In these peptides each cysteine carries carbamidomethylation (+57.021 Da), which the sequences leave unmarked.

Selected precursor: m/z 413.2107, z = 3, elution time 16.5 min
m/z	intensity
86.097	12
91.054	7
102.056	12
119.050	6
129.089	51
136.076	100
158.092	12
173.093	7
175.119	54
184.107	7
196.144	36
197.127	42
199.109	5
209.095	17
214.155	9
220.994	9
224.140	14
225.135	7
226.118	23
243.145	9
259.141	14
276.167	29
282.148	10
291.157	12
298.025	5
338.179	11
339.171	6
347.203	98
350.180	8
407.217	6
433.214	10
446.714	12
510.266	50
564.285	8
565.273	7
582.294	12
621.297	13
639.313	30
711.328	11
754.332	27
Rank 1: QINKDEYATR
Estimated probability: 99%
Other possibilities: none
Formula: C52H84N16O19; Calculated mass: 1236.6099 Da; Protein's organism: Streptococcus pneumoniae; Order taken from the database: Q1-K4
Peak assignments:
86.097	12	imm(L/I)
91.054	7	?
102.056	12	imm(E)
119.050	6	?
129.089	51	?
136.076	100	imm(Y)
158.092	12	y1-NH3
173.093	7	int AT
175.119	54	y1
184.107	7	?
196.144	36	?
197.127	42	?
199.109	5	?
209.095	17	?
214.155	9	a2
220.994	9	?
224.140	14	b2-H2O
225.135	7	?
226.118	23	?
243.145	9	int NK
259.141	14	y2-NH3
276.167	29	y2
282.148	10	?
291.157	12	b5-H2O^2
298.025	5	?
338.179	11	b3-H2O
339.171	6	?
347.203	98	y3
350.180	8	?
407.217	6	?
433.214	10	?
446.714	12	?
510.266	50	y4
564.285	8	?
565.273	7	?
582.294	12	?
621.297	13	y5-H2O
639.313	30	y5
711.328	11	b6-NH3
754.332	27	y6

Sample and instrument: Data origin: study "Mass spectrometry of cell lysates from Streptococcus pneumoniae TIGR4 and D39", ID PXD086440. The study's record names Streptococcus pneumoniae TIGR4 and Streptococcus pneumoniae D39. Conditions of this sample: strain: D39; genotype: wild type; material: cell lysate; extract: size-exclusion fractions 4-5, >10 kDa, SDS-PAGE band. Cleaved with trypsin. Which instrument? Q Exactive HF.